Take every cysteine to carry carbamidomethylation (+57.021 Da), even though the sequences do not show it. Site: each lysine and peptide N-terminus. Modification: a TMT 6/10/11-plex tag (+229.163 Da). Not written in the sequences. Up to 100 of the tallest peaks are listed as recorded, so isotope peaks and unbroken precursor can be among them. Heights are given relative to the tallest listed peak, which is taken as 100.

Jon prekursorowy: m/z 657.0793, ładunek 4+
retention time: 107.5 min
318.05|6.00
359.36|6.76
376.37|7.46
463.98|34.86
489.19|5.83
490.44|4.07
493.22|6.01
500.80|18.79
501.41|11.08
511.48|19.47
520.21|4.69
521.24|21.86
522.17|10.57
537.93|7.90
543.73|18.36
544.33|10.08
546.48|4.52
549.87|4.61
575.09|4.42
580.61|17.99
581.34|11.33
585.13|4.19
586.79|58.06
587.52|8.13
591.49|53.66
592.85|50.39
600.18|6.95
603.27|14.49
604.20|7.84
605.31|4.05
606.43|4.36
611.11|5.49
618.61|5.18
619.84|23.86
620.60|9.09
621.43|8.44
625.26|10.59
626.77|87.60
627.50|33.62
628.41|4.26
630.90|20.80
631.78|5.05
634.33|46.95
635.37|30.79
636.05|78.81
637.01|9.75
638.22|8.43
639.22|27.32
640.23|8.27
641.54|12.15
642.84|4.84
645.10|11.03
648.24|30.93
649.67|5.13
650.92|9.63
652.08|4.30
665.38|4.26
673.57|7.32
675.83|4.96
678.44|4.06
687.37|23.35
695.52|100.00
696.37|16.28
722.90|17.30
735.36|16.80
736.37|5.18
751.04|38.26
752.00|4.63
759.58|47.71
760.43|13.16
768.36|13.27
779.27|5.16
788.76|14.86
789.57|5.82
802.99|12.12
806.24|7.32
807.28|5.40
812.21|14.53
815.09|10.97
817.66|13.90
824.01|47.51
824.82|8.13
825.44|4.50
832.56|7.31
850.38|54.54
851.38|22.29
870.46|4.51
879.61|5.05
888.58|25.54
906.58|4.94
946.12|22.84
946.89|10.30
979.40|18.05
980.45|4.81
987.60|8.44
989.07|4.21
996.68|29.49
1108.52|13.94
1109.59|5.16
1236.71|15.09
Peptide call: GSFITDEEQHACPRPAPQLSR
Confidence in the match: 99%
Modified residues: only the fixed ones
Formula: C109[13C]4H178N33[15N]O36S
Calculated mass: 2624.2968 Da
Precursor mass error: -3.3 ppm
Bond coverage: 12 of 20
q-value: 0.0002
Observed mass: 2624.288 Da
Residues whose order the peaks leave open: G1-F3, P13-R14, P15-A16, P17-R21
Assignments:
* 695.52 = y12²⁺
* 626.77 = y11²⁺
* 850.38 = b6
* 591.49 = y10²⁺
* 592.85 = y15³⁺
* 759.58 = y13²⁺
* 824.01 = y14²⁺
* 634.33 = b4
* 463.98 = y12³⁺
* 996.68 = y17²⁺
* 888.58 = y15²⁺
* 687.37 = b10²⁺
* 946.12 = y16²⁺
* 521.24 = b3
* 511.48 = y9²⁺
* 979.40 = b7
* 722.90 = b11²⁺
* 735.36 = b5
* 1236.71 = b9
* 1108.52 = b8
* 768.36 = y7
* 802.99 = b12²⁺
* 600.18 = y5
* 493.22 = a3
* 736.37 = b5 M+1
* 1109.59 = b8 M+1
* 906.58 = y8-H2O
* 980.45 = b7 M+1

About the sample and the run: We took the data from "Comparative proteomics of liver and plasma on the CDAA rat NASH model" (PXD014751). The sample is from Rattus norvegicus. Conditions of this sample: strain: Han Wistar (RjHan:WI); time: 12 weeks on diet; diet: CDAA and CSAA animals mixed in one TMT plex. The protein sample was treated with trypsin for digestion. The peptide ions were fragmented by CID; the mass spectrometer was Orbitrap Fusion Lumos. Fragment masses are of low resolution, good to about 0.5 m/z.